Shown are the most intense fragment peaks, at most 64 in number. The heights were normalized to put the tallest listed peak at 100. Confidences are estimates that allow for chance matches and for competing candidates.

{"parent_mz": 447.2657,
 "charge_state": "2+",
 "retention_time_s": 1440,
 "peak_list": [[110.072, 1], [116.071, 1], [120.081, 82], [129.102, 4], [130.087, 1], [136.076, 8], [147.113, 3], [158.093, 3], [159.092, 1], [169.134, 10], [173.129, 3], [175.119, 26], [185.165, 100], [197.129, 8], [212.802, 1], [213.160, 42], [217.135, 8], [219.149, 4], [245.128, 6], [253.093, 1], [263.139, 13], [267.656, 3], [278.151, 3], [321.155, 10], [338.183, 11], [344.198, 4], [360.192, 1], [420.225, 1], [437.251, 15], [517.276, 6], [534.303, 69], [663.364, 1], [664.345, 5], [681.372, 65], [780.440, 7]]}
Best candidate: LVFPVYR
Posterior probability: 0.99
Modifications: none
Marked peaks: 120.081 -> immonium F | 136.076 -> immonium Y | 158.093 -> y1-NH3 | 169.134 -> int. PV-CO | 175.119 -> y1 | 185.165 -> a2 | 197.129 -> int. PV | 213.160 -> b2 | 217.135 -> int. FP-CO | 245.128 -> int. FP | 263.139 -> int. VY | 267.656 -> y4++ | 321.155 -> y2-NH3 | 338.183 -> y2 | 344.198 -> int. VFP | 360.192 -> int. PVY | 420.225 -> y3-NH3 | 437.251 -> y3 | 517.276 -> y4-NH3 | 534.303 -> y4 | 664.345 -> y5-NH3 | 681.372 -> y5 | 780.440 -> y6

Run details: The enzyme used for digestion was trypsin. Source instrument: Q Exactive.